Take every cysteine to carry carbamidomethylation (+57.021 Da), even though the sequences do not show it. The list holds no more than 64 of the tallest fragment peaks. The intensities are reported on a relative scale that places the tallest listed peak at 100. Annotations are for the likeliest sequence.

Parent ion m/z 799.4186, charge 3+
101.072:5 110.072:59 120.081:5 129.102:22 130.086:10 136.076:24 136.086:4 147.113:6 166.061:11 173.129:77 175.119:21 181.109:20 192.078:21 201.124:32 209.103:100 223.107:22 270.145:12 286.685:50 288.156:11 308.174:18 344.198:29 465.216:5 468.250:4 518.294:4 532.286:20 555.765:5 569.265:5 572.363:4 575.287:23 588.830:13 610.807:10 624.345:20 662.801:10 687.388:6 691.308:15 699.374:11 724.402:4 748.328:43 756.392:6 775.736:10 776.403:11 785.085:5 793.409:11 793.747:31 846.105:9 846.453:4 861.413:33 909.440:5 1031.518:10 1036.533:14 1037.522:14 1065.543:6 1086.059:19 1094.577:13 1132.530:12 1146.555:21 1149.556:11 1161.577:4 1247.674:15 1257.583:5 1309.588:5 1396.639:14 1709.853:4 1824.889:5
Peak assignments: 175.119 [y1 +R] | 572.363 [y4 +LRQ] | 286.685 [y4++] | 687.388 [y5 +D] | 344.198 [y5++] | 1149.556 [y9] | 575.287 [y9++] | 610.807 [y10++ +A] | 1094.577 [y18++] | 775.736 [y19+++ +H] | 209.103 [b2 +AH] | 308.174 [b3 +V] | 468.250 [b8++] | 532.286 [b9++ +Q] | 588.830 [b10++ +L] | 1247.674 [b11 +A] | 624.345 [b11++] | 1709.853 [b15] | 1824.889 [b16 +D] | 1132.530 [y9-NH3] | 1036.533 [y17-NH3++] | 1086.059 [y18-NH3++] | 181.109 [a2] | 793.409 [prec-H2O+++] | 793.747 [prec-NH3+++] | 101.072 [Q immonium] | 110.072 [H immonium] | 136.076 [Y immonium]
Ranking:
1. AHVETLRQQLAPYSDDLRQR [0.90]
Molecular formula: C102H166N34O33
Monoisotopic mass: 2395.2357 Da
Matched intensity: 54%
Backbone bonds with an ion: 10 of 19
Organism: Bos taurus
Precursor neutral mass: 2395.234 Da
Order not fixed by the main ion series: E4-Q8, P12-D15, L17-Q19

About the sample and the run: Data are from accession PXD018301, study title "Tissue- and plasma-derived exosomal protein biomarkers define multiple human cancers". The study's record names Homo sapiens and Mus musculus. Experimental condition: material: exosomes from cell culture supernatant; extract: sequential ultracentrifugation, tryptic digest. Protein digestion was performed with trypsin. Fragment ions were generated by HCD.